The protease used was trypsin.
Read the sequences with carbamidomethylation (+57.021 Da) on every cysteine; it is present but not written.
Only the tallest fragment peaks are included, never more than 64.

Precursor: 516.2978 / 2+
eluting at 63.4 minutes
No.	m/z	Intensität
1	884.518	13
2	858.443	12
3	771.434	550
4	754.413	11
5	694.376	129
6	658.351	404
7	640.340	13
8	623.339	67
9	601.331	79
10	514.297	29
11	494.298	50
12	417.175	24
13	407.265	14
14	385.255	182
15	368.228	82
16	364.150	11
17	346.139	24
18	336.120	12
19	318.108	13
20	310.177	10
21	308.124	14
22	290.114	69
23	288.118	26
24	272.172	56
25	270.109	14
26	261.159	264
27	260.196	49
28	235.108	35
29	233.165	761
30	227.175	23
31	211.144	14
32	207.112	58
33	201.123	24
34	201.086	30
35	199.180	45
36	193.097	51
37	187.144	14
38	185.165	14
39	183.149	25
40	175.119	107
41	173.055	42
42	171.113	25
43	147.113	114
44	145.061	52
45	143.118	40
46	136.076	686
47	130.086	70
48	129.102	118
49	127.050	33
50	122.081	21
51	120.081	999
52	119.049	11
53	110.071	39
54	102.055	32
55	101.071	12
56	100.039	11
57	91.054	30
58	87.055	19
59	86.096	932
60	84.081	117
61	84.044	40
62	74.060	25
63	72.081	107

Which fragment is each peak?
175.119 [y1] | 385.255 [y3] | 514.297 [y4] | 601.331 [y5] | 658.351 [y6] | 771.434 [y7] | 884.518 [y8] | 261.159 [b2] | 368.228 [y3-NH3] | 640.340 [y6-H2O] | 754.413 [y7-NH3] | 233.165 [a2] | 127.050 [int(GS-H2O)] | 143.118 [int(LG-CO)] | 145.061 [int(GS)] | 171.113 [int(LG)] | 183.149 [int(PL-CO)] | 199.180 [int(LL-CO)] | 211.144 [int(PL)] | 227.175 [int(LL)] | 84.044 [imm. E-H2O] | 86.096 [imm. L/I] | 102.055 [imm. E] | 120.081 [imm. F]

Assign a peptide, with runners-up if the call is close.
FLLGSEPLR, probability 99%

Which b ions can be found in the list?
b2.

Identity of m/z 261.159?
mz=261.159; ion=b2; description=the first 2 residues (FL), charge 1+

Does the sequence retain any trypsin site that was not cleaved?
None were missed.

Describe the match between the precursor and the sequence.
With a calculated m/z of 516.2978, the error comes to -0.1 ppm.